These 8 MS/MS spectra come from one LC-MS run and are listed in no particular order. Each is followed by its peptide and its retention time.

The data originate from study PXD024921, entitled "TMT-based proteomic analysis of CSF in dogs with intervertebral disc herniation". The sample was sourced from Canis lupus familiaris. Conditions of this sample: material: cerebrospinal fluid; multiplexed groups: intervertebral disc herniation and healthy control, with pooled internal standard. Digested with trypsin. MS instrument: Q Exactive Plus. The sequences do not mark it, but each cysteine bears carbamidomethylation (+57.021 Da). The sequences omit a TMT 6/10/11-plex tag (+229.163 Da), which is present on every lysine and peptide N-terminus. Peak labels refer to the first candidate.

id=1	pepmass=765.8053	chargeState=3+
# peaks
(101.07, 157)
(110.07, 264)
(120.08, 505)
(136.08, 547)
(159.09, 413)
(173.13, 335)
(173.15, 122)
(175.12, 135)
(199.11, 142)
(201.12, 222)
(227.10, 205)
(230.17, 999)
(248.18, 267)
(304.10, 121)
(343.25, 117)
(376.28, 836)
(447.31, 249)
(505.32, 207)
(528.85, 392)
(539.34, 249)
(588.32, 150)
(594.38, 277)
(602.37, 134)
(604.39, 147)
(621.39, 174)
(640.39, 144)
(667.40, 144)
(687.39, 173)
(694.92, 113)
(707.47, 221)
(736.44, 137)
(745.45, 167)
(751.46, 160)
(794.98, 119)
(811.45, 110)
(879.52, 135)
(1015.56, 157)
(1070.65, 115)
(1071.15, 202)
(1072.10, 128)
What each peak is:
230.17: tag ion
376.28: y1
120.08: immonium F
528.85: b5++
594.38: y3
447.31: y2
707.47: y4
621.39: b7++
745.45: b9++
101.07: immonium Q
736.44: b9-H2O++
794.98: b10++
343.25: b1
694.92: b8++
Top hit: LLKQDGQFTVLFAK
Confidence in the match: 99%
Probably mixed in: ETQVLSGAWLQQTYPEGTQATYK, 4+, precursor 765.15. Ions: y2 539.34, b3 588.32, y3 640.39, b4 687.39, b8 1015.56
Retention time: 88.6 min

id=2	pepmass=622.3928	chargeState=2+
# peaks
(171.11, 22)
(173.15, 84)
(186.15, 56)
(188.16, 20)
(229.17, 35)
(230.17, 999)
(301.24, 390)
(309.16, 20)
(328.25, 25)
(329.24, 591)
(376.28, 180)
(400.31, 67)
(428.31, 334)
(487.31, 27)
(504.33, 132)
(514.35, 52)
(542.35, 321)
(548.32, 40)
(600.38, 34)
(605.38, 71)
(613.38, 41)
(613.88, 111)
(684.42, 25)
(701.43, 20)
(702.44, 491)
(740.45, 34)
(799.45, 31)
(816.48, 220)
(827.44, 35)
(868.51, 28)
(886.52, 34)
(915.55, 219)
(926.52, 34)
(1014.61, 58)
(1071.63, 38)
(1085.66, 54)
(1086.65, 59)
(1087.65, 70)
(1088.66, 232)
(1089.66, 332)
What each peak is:
230.17: tag ion
329.24: b1
702.44: y4
301.24: a1
428.31: b2
542.35: b3
816.48: y5
915.55: y6
376.28: y1
504.33: y2
613.88: precursor-NH3++
605.38: y3
400.31: a2
514.35: a3
740.45: b5
799.45: y5-NH3
868.51: b6
487.31: y2-NH3
684.42: y4-H2O
Top hit: VVNPTQK
Confidence in the match: 99%
Retention time: 54.4 min

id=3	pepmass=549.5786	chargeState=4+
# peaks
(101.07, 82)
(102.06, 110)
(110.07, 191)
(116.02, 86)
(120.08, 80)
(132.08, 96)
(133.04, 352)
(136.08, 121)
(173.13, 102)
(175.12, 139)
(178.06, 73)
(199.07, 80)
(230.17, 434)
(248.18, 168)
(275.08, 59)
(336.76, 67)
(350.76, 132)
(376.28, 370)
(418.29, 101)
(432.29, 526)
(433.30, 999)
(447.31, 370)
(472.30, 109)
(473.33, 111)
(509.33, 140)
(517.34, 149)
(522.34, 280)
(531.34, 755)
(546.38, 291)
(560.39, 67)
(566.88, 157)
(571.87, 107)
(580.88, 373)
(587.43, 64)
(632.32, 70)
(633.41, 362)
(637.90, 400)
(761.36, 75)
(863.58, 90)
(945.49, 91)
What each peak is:
433.30: y2
531.34: b5++
432.29: b3++
230.17: tag ion
637.90: b7++
580.88: b6++
376.28: y1
633.41: y4
133.04: immonium C(cam)
546.38: y3
522.34: b5-H2O++
350.76: b2++
136.08: immonium Y
571.87: b6-H2O++
863.58: b3
101.07: immonium Q
587.43: b1
275.08: internal-NC
Top hit: KIYPTVNCQSLGK
Confidence in the match: 99%
Retention time: 65.8 min

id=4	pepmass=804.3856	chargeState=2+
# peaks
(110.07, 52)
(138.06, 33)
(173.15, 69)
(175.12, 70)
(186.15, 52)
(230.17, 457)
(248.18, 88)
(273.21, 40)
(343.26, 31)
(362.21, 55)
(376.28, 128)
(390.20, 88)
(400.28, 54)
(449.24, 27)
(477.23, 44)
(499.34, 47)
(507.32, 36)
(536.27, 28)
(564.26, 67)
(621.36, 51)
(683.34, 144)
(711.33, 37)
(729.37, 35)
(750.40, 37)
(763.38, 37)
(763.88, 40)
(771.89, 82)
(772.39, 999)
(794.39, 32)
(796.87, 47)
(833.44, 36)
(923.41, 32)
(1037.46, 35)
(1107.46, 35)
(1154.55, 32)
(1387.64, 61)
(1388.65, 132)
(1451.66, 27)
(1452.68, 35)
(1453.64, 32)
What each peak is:
772.39: precursor-CH4SO++
230.17: tag ion
683.34: a4
376.28: y1
390.20: b1
564.26: b3
362.21: a1
621.36: y3
477.23: b2
711.33: b4
750.40: y4
507.32: y2
833.44: y5-CH4SO
1037.46: b7-CH4SO
923.41: b6-CH4SO
536.27: a3
449.24: a2
Top hit: CSSFM[+15.9949]ENMK
Confidence in the match: 99%
Retention time: 58.9 min

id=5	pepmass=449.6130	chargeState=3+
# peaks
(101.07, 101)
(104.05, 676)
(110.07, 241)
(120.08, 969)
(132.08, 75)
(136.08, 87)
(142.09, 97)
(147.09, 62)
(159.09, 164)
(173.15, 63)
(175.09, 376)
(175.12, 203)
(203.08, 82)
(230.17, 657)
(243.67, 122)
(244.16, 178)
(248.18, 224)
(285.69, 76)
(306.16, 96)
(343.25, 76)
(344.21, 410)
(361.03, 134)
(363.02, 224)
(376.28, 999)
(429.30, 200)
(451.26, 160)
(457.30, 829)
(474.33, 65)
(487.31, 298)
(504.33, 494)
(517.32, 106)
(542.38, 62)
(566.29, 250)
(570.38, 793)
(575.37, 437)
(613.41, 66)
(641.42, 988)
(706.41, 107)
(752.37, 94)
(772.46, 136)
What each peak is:
376.28: y1
641.42: b4
457.30: b2
570.38: b3
104.05: immonium M
230.17: tag ion
504.33: y2
575.37: y3
344.21: b1
487.31: y2-NH3
429.30: a2
244.16: y2-NH3++
772.46: b5
706.41: y4
101.07: immonium Q
203.08: internal-AM
542.38: a3
Top hit: NLLAMAQK
Confidence in the match: 99%
Retention time: 75.9 min

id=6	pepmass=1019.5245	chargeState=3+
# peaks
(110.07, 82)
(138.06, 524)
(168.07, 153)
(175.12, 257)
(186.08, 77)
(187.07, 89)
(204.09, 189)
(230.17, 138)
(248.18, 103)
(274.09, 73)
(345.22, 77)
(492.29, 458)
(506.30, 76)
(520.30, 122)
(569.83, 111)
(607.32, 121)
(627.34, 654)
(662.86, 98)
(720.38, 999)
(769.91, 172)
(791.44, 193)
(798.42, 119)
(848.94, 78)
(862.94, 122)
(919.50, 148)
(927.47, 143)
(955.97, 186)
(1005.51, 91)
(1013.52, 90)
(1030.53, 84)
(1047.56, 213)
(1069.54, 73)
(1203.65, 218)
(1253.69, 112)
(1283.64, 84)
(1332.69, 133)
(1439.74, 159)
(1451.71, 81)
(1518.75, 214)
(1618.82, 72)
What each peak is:
720.38: b14++
627.34: b12++
492.29: y4
175.12: y1
1203.65: y11
1518.75: y14
1047.56: y9
791.44: y7
955.97: b19++
769.91: b15++
1439.74: b14
919.50: y8
927.47: b18++
230.17: tag ion
1332.69: y12
862.94: b17++
520.30: b10++
607.32: y5
798.42: b16++
1253.69: b12
569.83: b11++
662.86: b13++
1005.51: b20++
1013.52: precursor-H2O+++
187.07: internal-DA
1030.53: y9-NH3
345.22: y3
1069.54: b21++
Top hit: GSRPGAVGGAVDADVGEEGVQQALDFAVR
Confidence in the match: 99%
Retention time: 86.5 min

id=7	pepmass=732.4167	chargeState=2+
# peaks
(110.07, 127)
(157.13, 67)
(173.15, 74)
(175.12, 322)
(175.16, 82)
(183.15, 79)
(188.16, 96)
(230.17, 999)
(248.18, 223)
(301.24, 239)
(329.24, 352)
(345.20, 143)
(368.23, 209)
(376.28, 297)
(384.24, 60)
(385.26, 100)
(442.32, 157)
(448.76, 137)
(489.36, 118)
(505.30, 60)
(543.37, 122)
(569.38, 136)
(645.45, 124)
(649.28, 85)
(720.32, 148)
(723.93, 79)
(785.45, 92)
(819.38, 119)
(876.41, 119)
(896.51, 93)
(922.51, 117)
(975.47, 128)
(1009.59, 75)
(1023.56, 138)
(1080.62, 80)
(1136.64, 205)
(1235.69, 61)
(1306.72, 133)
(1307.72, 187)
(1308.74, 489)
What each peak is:
230.17: tag ion
376.28: y1
720.32: b5
345.20: b1
975.47: b8
645.45: y4
819.38: b6
876.41: b7
489.36: y2
649.28: b4
Top hit: DCGSAVGVIK
Confidence in the match: 99%
Retention time: 62.3 min

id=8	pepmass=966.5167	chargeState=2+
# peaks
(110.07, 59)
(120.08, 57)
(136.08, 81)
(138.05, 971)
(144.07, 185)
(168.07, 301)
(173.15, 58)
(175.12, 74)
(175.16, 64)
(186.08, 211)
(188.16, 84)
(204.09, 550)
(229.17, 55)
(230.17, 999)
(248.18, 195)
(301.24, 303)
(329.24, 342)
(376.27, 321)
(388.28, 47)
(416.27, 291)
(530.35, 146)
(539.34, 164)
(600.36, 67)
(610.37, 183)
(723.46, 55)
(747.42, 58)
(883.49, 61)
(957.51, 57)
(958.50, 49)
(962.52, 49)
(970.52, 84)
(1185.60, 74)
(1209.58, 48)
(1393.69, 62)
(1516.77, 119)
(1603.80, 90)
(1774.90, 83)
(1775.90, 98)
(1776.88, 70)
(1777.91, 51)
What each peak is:
230.17: tag ion
329.24: b1
376.27: y1
301.24: a1
416.27: b2
610.37: y3
539.34: y2
1516.77: y11
1603.80: y12
970.52: y6
136.08: immonium Y
1185.60: y8
600.36: b4
1393.69: b11
883.49: y5
747.42: b5
120.08: immonium F
957.51: precursor-H2O++
723.46: y4
962.52: b7
1209.58: b9
388.28: a2
Top hit: VSPSFSQSCLAYK
Confidence in the match: 99%
Retention time: 74.2 min